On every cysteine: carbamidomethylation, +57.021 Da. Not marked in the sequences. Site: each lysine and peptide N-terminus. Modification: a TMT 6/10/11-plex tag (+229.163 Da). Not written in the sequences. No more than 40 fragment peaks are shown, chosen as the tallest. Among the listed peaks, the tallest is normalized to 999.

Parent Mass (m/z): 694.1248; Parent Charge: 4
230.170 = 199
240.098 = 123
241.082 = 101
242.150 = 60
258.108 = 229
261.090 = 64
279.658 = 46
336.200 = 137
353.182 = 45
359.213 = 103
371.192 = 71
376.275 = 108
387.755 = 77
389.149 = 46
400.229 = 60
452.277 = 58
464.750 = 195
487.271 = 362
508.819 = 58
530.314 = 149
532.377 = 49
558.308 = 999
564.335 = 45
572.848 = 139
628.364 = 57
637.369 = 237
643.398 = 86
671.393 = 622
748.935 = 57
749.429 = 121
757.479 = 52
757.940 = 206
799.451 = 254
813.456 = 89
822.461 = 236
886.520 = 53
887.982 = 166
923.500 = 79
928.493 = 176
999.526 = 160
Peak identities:
| m/z | ion |
|---|---|
| 230.170 | cleaved tag |
| 240.098 | int(QE-H2O) |
| 242.150 | int(LQ) |
| 258.108 | int(QE) |
| 261.090 | int(ME) |
| 353.182 | int(LQE-H2O) |
| 359.213 | b1 |
| 371.192 | int(LQE) |
| 376.275 | y1 |
| 387.755 | y4++ |
| 389.149 | int(MEQ) |
| 452.277 | y5++ |
| 487.271 | b2 |
| 508.819 | y6++ |
| 530.314 | a3 |
| 532.377 | y2 |
| 558.308 | b3 |
| 564.335 | y7-NH3++ |
| 572.848 | y7++ |
| 628.364 | y8-H2O++ |
| 637.369 | y8++ |
| 643.398 | a4 |
| 671.393 | b4 |
| 748.935 | y10-H2O++ |
| 749.429 | y10-NH3++ |
| 757.479 | y4-NH3 |
| 757.940 | y10++ |
| 799.451 | b5 |
| 813.456 | y11-H2O++ |
| 822.461 | y11++ |
| 886.520 | y5-NH3 |
| 887.982 | y12++ |
| 923.500 | y13++ |
| 928.493 | b6 |
| 999.526 | b7 |
Best candidate: EQALQEAMEQLEQLELERK
How sure: firm
Close rivals: none
Precursor mass error: -1.2 ppm; Bond coverage: 16 of 18; Taxon: Homo sapiens; Observed mass: 2772.470 Da; Order not fixed by the main ion series: Q10-L11, L16-E17

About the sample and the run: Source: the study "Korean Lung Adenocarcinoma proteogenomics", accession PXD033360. The sample analysed here came from Homo sapiens. Recorded for this sample: material: lung tissue; clinical group: never-smoker lung adenocarcinoma without EGFR or ALK alteration; extract: tryptic peptides, high-pH reversed-phase fraction, global proteome; fraction: 11. Digestion enzyme: trypsin. Instrument: Q Exactive, HCD.